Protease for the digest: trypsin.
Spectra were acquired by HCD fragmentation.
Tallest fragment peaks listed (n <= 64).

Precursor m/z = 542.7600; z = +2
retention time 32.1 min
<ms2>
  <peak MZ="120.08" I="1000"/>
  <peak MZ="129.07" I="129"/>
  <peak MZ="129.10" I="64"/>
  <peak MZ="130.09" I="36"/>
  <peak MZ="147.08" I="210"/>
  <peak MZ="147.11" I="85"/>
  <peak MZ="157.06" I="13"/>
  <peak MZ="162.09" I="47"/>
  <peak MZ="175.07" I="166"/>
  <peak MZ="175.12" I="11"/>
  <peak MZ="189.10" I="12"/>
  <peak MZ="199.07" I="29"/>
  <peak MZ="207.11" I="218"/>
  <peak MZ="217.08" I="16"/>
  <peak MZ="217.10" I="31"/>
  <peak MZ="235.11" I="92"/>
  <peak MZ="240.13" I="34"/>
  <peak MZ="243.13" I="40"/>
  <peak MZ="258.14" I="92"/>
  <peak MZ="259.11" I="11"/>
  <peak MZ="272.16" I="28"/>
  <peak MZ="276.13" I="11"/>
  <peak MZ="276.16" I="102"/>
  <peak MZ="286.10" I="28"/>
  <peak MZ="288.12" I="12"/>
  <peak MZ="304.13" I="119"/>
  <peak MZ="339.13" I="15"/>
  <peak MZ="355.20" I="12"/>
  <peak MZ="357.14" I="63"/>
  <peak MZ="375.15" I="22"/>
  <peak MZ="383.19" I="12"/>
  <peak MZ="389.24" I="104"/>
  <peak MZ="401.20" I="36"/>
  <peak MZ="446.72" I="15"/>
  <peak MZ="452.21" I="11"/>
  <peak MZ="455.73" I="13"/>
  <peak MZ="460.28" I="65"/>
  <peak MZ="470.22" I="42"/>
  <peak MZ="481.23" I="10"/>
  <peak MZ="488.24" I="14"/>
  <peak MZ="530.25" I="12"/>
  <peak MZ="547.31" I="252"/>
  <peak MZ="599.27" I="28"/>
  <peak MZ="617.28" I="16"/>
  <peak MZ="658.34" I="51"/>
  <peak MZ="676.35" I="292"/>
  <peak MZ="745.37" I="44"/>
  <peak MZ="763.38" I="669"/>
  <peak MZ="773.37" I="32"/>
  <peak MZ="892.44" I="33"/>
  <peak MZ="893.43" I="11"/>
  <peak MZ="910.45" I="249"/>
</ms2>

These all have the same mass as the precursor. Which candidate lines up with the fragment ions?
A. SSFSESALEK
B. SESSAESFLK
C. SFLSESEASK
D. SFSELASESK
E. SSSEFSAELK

Candidate A, SSFSESALEK.

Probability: 99%
Peak identities: 147.11 is y1 +K, 276.16 is y2 +E, 389.24 is y3 +L, 460.28 is y4 +A, 547.31 is y5 +S, 676.35 is y6 +E, 763.38 is y7 +S, 910.45 is y8 +F, 455.73 is y8++, 175.07 is b2 +SS, 129.10 is y1-H2O, 130.09 is y1-NH3, 258.14 is y2-H2O, 658.34 is y6-H2O, 745.37 is y7-H2O, 892.44 is y8-H2O, 893.43 is y8-NH3, 446.72 is y8-H2O++, 157.06 is b2-H2O, 304.13 is b3-H2O, 147.08 is a2, 199.07 is int(SE-H2O), 207.11 is int(SF-CO), 217.08 is int(SE), 217.10 is int(SF-H2O), 235.11 is int(SF), 243.13 is int(LE), 272.16 is int(SAL), 288.12 is int(ESA), 401.20 is int(ESAL), 120.08 is imm(F)